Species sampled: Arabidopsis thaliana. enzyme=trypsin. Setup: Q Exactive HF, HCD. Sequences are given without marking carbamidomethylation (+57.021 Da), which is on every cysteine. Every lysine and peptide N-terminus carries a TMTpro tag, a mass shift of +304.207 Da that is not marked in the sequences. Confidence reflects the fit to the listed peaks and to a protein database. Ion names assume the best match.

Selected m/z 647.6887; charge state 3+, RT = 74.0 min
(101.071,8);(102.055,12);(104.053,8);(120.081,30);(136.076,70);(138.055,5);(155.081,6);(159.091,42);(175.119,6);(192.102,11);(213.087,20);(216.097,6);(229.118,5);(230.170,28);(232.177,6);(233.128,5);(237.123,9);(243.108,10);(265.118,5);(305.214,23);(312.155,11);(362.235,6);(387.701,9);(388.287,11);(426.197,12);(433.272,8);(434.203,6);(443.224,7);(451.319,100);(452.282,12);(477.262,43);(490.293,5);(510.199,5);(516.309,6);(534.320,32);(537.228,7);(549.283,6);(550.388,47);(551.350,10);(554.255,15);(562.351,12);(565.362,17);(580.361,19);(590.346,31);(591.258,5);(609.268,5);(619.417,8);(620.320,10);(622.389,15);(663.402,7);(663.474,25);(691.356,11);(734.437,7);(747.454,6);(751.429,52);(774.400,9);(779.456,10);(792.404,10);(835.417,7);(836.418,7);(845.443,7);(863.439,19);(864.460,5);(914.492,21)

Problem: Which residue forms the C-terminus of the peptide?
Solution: Lysine (K).

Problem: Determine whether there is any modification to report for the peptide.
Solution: The answer is no.

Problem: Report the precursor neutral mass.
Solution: Result 1940.044 Da; calc: (m/z − 1.00728) × 3.

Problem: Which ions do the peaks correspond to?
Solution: 451.319 y1 +K, 565.362 y2 +N, 779.456 y4 +DV, 549.283 b2 +DE, 620.320 b3 +A, 691.356 b4 +A, 792.404 b5 +T, 863.439 b6 +A, 774.400 b5-18, 102.055 Imm-E, 159.091 Imm-W, 305.214 intact tag

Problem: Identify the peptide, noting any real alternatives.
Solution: DEAATAWLDVNK
ID confidence: confident
Next best: none found

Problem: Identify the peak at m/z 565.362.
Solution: m/z 565.362 corresponds to y2, i.e. the last 2 residues (NK), charge 1+.

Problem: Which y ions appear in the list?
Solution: y1, y2 and y4.

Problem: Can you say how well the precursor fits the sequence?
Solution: Compared with the calculated m/z (647.6906), the error amounts to -3.0 ppm.